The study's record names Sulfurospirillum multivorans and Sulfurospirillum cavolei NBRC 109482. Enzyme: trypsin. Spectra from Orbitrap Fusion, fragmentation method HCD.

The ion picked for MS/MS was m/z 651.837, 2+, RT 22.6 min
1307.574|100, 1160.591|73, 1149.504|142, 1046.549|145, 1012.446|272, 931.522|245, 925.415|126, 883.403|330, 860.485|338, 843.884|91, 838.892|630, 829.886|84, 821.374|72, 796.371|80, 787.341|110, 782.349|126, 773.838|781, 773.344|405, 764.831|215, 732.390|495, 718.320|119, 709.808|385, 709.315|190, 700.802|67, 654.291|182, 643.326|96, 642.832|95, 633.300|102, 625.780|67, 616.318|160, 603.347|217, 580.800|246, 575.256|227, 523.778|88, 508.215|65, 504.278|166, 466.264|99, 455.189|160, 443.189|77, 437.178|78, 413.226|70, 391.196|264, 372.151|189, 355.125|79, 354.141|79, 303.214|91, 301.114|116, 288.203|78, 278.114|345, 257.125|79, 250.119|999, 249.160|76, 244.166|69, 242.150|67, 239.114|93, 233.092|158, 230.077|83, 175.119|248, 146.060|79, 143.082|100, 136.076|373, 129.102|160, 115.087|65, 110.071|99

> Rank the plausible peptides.
AANDAKEVISER (confident)

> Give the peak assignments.
115.087 (a(2)); 143.082 (b(2)); 175.119 (y(1)); 239.114 (b(3)-H2O); 257.125 (b(3)); 301.114 (internal AND); 354.141 (b(4)-H2O); 355.125 (b(4)-NH3); 372.151 (b(4)); 391.196 (y(3)); 443.189 (b(5)); 466.264 (y(8)(2+)); 504.278 (y(4)); 523.778 (y(9)(2+)); 580.800 (y(10)(2+)); 603.347 (y(5)); 616.318 (y(11)(2+)); 642.832 (precursor-H2O(2+)); 643.326 (precursor-NH3(2+)); 732.390 (y(6)); 860.485 (y(7)); 931.522 (y(8)); 1046.549 (y(9)); 1160.591 (y(10))

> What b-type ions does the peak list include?
b2, b3, b4 and b5.